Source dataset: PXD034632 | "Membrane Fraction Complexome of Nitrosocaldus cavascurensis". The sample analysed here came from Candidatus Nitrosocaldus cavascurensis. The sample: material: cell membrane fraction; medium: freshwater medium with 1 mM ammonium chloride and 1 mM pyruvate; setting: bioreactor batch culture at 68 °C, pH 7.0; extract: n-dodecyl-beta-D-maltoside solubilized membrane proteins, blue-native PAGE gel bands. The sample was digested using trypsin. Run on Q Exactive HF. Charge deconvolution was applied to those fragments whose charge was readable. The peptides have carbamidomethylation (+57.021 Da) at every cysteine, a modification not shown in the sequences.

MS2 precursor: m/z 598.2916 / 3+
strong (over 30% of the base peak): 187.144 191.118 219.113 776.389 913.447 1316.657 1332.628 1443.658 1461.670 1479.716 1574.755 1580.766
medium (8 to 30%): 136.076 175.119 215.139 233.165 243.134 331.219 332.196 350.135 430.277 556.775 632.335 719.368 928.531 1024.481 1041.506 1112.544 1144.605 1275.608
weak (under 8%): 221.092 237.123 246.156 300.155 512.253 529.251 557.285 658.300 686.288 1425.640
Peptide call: AFLEGYAQHGSSDAIAR - 99%
Molecular formula: C78H117N23O26 | Calculated mass: 1791.8540 Da | Precursor mass error: -0.6 ppm | Bonds covered: 13 of 16 | Organism: Candidatus Nitrosocaldus | Neutral mass: 1791.853 Da | Order taken from the database: A1-F2, S12-D13, A14-I15
Matched peaks:
y9	913.45
y13	1332.63
y8	776.39
y15	1574.76
a2	191.12
y14	1461.67
b2	219.11
y14-H2O	1443.66
internal LE-CO	215.14
y4	430.28
y10-NH3	1024.48
y10	1041.51
y1	175.12
y11²⁺	556.78
Y immonium	136.08
y7	719.37
y12	1275.61
internal LE	243.13
y11	1112.54
b3	332.20
y6	632.34
internal EGY	350.14
y10-H2O²⁺	512.25
y13-NH3²⁺	658.30
y2	246.16
internal LEG	300.16
internal GY	221.09